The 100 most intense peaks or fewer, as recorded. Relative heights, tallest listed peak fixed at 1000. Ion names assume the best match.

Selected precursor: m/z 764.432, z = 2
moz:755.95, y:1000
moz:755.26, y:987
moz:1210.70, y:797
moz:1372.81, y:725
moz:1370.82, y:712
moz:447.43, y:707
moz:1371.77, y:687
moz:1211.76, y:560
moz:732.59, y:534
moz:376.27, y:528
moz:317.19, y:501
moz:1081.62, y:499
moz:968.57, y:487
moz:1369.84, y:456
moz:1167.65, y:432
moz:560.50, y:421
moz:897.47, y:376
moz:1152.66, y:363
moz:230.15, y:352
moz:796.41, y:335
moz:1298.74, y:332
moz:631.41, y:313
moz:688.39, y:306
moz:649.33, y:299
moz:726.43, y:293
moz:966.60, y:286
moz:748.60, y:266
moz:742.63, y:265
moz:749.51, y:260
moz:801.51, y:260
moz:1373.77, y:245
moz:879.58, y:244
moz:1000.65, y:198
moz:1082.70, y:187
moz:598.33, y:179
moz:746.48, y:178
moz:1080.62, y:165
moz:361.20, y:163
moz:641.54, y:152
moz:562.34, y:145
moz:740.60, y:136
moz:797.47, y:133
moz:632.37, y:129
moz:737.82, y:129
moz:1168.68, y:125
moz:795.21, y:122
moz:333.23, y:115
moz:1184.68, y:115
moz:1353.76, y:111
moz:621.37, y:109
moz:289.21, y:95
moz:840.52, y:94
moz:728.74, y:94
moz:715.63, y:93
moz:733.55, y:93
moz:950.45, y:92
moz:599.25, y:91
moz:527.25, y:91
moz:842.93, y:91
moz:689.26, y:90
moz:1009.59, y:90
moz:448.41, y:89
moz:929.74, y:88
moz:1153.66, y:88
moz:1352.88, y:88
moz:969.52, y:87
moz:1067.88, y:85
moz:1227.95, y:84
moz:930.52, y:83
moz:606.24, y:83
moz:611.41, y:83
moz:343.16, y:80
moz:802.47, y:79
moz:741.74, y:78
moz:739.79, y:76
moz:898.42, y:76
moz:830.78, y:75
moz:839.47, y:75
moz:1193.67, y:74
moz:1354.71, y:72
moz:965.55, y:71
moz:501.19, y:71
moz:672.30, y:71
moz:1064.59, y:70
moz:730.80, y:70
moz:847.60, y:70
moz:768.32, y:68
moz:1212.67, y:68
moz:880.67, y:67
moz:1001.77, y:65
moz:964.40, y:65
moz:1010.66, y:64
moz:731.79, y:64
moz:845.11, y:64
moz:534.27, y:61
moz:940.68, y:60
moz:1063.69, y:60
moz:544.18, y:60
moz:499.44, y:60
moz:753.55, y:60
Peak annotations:
ion	m/z
y1	376.27
y2	447.43
y3	560.50
y4	631.41
y5	732.59
y6	879.58
y7	966.60
y8	1080.62
y9	1167.65
b1	361.20
b3	562.34
b4	649.33
b5	796.41
b6	897.47
b7	968.57
b8	1081.62
b9	1152.66
b3-H2O	544.18
b7-H2O	950.45
b8-NH3	1064.59
a1	333.23
a3	534.27
a4	621.37
precursor-H2O++	755.26
y5 isotope	733.55
b5 isotope	797.47
y6 isotope	880.67
b6 isotope	898.42
b7 isotope	969.52
b8 isotope	1082.70
b9 isotope	1153.66
y9 isotope	1168.68
Match: [+229.1629]-MSNSFTAIAK[+229.1629]
Confidence: 99%
Other candidates: none found
Mods: a TMT 6/10/11-plex tag on the N-terminus and a TMT 6/10/11-plex tag on K10
Chemical formula: C62[13C]8H116N14[15N]2O19S
Backbone bonds with an ion: 9 of 9
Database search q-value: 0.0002
Neutral mass: 1526.849 Da
Order not shown by the fragments: none

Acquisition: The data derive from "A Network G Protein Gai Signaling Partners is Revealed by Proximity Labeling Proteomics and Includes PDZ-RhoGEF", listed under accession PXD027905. Taxonomy: Homo sapiens. Reduction with DTT, chloroacetamide alkylation, trypsin digestion, C18 desalting, TMT10plex labeling, pooled, high-pH reversed-phase fractionation into 8 fractions; nano-LC C18 50 cm, Orbitrap Fusion, multinotch SPS-MS3 quantitation. Proteins were digested with trypsin. Instrument = Orbitrap Fusion; fragmentation = CID. Low-resolution MS/MS; allow 0.5 m/z on fragment masses.